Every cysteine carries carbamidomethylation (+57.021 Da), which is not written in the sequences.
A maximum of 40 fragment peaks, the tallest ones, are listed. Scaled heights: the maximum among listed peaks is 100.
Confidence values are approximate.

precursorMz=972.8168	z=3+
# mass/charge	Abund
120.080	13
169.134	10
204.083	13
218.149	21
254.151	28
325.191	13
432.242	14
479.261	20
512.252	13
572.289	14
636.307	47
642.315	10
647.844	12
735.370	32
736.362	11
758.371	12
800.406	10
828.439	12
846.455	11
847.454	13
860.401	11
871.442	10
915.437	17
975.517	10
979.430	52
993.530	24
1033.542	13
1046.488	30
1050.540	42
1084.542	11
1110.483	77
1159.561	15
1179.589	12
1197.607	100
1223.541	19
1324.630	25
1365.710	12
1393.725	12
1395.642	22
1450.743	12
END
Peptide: KLDSLTTSFGFPVGAATLMDEVGM(ox)DVAK
Estimated confidence: very strong
Modified residues: oxidation on M24
Formula: C128H206N30O43S2
Precursor error: -0.4 ppm
Share of listed intensity explained: 78%
Bond coverage: 16 of 27
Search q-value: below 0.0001
Stretches of unproven order: K1-S8, D20-E21, G23-M24, D25-V26, A27-K28
Peak labels:
120.080 → imm(F)
218.149 → y_2
254.151 → int. PVG
432.242 → y_4
636.307 → y_6
647.844 → b_12++
735.370 → y_7
800.406 → y_8-CH4SO
828.439 → b_8-H2O
846.455 → b_8
847.454 → b_17++
860.401 → y_17++
915.437 → y_9-CH4SO
975.517 → b_9-H2O
979.430 → y_9
993.530 → b_9
1050.540 → b_10
1110.483 → y_10
1159.561 → y_11-CH4SO
1179.589 → b_11-H2O
1197.607 → b_11
1223.541 → y_11
1324.630 → y_12
1393.725 → b_13
1395.642 → y_13
1450.743 → b_14

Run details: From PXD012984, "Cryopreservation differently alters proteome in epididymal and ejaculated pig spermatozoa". Organism(s): Sus scrofa domesticus. The sample: material: spermatozoa. Proteolytic enzyme: trypsin. Spectra were acquired on TripleTOF 5600.